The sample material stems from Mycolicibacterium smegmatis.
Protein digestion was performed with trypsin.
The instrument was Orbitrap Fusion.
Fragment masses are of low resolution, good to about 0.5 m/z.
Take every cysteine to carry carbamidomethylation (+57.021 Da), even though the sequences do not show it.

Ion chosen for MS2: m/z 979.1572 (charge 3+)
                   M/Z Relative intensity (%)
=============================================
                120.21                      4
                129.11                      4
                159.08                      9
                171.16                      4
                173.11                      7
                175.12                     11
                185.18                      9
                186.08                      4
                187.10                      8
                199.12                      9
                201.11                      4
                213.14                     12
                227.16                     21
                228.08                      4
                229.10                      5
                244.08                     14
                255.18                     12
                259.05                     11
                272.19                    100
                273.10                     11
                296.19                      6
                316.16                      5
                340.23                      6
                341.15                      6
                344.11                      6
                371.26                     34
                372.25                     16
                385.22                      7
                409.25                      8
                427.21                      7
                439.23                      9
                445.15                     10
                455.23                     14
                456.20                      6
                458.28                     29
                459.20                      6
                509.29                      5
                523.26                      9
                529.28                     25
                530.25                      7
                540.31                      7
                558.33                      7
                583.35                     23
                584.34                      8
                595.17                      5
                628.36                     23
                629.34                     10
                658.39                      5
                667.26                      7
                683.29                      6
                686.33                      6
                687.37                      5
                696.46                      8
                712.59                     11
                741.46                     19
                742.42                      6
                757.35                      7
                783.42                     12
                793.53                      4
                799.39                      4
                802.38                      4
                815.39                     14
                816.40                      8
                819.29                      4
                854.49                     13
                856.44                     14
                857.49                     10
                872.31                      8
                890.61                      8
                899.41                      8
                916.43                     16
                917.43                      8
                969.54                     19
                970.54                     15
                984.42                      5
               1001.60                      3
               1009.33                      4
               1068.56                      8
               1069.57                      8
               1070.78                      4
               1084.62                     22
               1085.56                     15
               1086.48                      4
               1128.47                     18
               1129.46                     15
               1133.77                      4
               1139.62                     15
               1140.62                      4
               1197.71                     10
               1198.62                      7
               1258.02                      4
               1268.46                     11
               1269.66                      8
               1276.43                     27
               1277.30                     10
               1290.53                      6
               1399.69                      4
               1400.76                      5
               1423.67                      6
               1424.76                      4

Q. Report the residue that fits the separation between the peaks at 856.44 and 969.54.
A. It works out to 113.10, which fits leucine or isoleucine (L/I) (residue mass 113.08).

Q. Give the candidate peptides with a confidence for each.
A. DGVIPPTLNYETPDPEIDLDIVAGEPR [0.99]

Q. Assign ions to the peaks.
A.
mz,ion
173.11,b2
175.12,y1
201.11,y3^2+
244.08,a3
255.18,y2-NH3
272.19,y2 or b3
371.26,y7^2+
385.22,b4
458.28,y4
459.20,y4 iso1
529.28,y5
530.25,y5 iso1
628.36,y6
629.34,y6 iso1
712.59,y13^2+
741.46,y7
742.42,y7 iso1
793.53,b8
856.44,y8
969.54,y9
970.54,y9 iso1
1084.62,y10
1085.56,y10 iso1
1128.47,y20^2+
1197.71,y11
1198.62,y11 iso1
1268.46,b24^2+
1276.43,y23^2+
1423.67,y13
1424.76,y13 iso1